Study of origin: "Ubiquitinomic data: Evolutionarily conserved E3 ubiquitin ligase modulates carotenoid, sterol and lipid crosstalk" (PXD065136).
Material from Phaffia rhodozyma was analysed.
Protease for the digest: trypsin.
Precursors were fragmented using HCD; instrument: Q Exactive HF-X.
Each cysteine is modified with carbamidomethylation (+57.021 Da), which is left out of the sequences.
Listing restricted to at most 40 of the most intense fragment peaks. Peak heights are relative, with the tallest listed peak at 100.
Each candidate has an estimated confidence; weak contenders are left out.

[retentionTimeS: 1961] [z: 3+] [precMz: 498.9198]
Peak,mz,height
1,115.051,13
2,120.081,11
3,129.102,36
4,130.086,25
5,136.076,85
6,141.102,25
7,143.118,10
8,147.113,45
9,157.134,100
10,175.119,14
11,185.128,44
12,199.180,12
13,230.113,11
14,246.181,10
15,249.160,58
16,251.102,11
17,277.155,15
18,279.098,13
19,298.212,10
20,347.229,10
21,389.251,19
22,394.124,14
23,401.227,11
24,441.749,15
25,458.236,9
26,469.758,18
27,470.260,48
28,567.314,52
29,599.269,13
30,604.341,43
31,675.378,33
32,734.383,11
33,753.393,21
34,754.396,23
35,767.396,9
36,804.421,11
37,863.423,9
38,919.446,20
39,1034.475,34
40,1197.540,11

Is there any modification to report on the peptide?
Yes, a diglycine remnant of ubiquitin on K11.

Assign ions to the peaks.
y1 = 147.113, y2 = 389.251, y4 = 604.341, y5 = 675.378, y6 = 804.421, y7 = 919.446, y8 = 1034.475, y9 = 1197.540, y9²⁺ = 599.269, b2 = 185.128, b3 = 298.212, y1-H2O = 129.102, y1-NH3 = 130.086, a2 = 157.134, internal-IY-CO = 249.160, internal-YD-CO = 251.102, internal-IY = 277.155, internal-YD = 279.098, internal-YDD = 394.124, internal-SQK(+114.04) = 458.236, imm(Y) = 136.076

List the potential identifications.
{"ALIYDDEASQK(+114.04)K": "99%"}